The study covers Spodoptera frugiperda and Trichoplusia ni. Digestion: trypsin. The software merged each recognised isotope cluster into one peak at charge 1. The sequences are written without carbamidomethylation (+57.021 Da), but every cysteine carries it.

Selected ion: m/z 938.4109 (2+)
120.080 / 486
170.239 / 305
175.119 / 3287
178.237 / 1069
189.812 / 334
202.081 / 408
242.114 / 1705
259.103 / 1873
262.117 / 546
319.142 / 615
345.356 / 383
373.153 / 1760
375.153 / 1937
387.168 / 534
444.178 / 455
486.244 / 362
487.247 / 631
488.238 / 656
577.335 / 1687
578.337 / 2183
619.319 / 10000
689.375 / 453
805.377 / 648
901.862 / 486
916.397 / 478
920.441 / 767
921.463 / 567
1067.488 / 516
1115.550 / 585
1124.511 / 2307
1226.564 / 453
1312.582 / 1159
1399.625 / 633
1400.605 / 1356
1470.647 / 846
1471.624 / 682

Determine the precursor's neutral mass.
Multiplying (m/z − 1.00728) by 2 gives a neutral mass of 1874.807 Da.

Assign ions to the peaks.
  175.119 y1+ +R
  619.319 y5+
  805.377 y7+ +AD
  1067.488 y9+ +FD
  1124.511 y10+ +G
  1312.582 y12+ +ST
  1399.625 y13+ +S
  1470.647 y14+ +A
  202.081 b2+ +SN
  259.103 b3+ +G
  319.142 NGF internal
  120.080 Imm-F

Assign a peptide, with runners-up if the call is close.
SNGFASSTGFDADPFAER
Estimated confidence: 99%

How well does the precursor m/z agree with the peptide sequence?
Since the calculated m/z is 938.4108, the error works out to +0.1 ppm.

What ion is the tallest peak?
m/z 619.319 is due to y5+, that is, the last 5 residues (PFAER), charge 1+.

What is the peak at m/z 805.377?
m/z 805.377, ion y7+, the last 7 residues (ADPFAER), charge 1+.